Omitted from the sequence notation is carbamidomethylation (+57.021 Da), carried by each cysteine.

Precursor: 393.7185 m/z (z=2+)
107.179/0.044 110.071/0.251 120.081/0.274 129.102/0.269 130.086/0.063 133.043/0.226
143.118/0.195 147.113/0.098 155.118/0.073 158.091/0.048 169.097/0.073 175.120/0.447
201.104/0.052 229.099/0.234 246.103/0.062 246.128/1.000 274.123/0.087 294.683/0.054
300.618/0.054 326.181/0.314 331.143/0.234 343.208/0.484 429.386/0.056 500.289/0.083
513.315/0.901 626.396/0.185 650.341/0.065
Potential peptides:
1. CLGIPAR 98%
Mods: only the fixed ones
Chemical formula: C33H59N11O9S
Monoisotopic mass: 785.4218 Da
Precursor error: +0.8 ppm
Matched intensity: 67%
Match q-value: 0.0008
Precursor neutral mass: 785.422 Da
Order taken from the database: P5-A6
Annotation: a1 133.043 | y1-NH3 158.091 | int(PA) 169.097 | y1 175.120 | a2 246.128 | b2 274.123 | y3-NH3 326.181 | b3 331.143 | y3 343.208 | y5 513.315 | y6 626.396

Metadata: Organism of origin: Homo sapiens. The sample: run type: fraction series; material: kidney cortex biopsy, pooled; fraction: gel slice 07. The protease here was trypsin. Data acquired on Q Exactive HF.